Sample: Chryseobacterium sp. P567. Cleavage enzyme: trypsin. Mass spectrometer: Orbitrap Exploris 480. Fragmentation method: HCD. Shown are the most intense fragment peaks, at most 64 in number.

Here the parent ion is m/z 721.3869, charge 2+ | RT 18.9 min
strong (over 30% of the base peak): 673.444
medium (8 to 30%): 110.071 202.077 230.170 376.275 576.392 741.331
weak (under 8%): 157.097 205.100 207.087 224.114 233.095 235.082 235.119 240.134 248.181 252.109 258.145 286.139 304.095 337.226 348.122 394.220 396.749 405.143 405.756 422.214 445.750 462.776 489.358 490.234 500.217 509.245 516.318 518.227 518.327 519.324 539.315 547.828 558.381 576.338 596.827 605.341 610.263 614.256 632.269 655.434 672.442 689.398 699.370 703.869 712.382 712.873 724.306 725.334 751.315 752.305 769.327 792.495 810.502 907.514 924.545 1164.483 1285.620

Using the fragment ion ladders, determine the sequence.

The neutral mass is 1440.759 Da for the 2+ precursor at m/z 721.3869.

Reading from the C-terminal end, the y series starts at water plus a proton (19.018):
y1 376.275: +357.257 = K(+229.16)
y2 489.358: +113.083 = L/I
y3 576.392: +87.034 = S
y4 673.444: +97.052 = P
y5 810.502: +137.058 = H
y6 924.545: +114.043 = N
From: last y ion; to: whole peptide (MH+); difference: 517.22 = unidentified residues

b series (read from the N-terminus; start 1.007, a proton):
b2 233.095: +232.088 = possibly M + T (order not shown)
b3 348.122: +115.027 = D
b4 405.143: +57.021 = G
b5 518.227: +113.084 = L/I
b6 632.269: +114.042 = N
b7 769.327: +137.058 = H

From these steps alone: <232.088>DGLNHPSLK[TMT6plex]. Each L may be isoleucine.

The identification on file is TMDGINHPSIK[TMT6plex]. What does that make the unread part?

232.088 = TM (calculated 232.088)
Its calculated mass is 1440.760 Da, and the precursor gives 1440.759.

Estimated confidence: 99%
Peak annotations: [(673.44, "y4"), (376.28, "y1"), (576.39, "y3"), (230.17, "whole tag"), (110.07, "Imm-H"), (741.33, "a7"), (405.14, "b4"), (769.33, "b7"), (489.36, "y2"), (252.11, "int(NH)"), (547.83, "y8(2+)"), (810.50, "y5"), (712.87, "precursor-NH3(2+)"), (924.55, "y6"), (205.10, "a2"), (396.75, "y5-H2O(2+)"), (405.76, "y5(2+)"), (224.11, "int(NH-CO)"), (490.23, "a5"), (539.32, "y8-NH3(2+)"), (792.50, "y5-H2O"), (751.32, "b7-H2O"), (462.78, "y6(2+)"), (233.10, "b2"), (655.43, "y4-H2O"), (348.12, "b3"), (235.12, "int(HP)"), (712.38, "precursor-H2O(2+)"), (558.38, "y3-H2O"), (752.31, "b7-NH3"), (500.22, "b5-H2O"), (286.14, "int(DGI)"), (614.26, "b6-H2O"), (632.27, "b6"), (518.23, "b5"), (304.10, "int(MDG)"), (596.83, "y9-NH3(2+)"), (605.34, "y9(2+)"), (907.51, "y6-NH3"), (422.21, "int(GINH)")]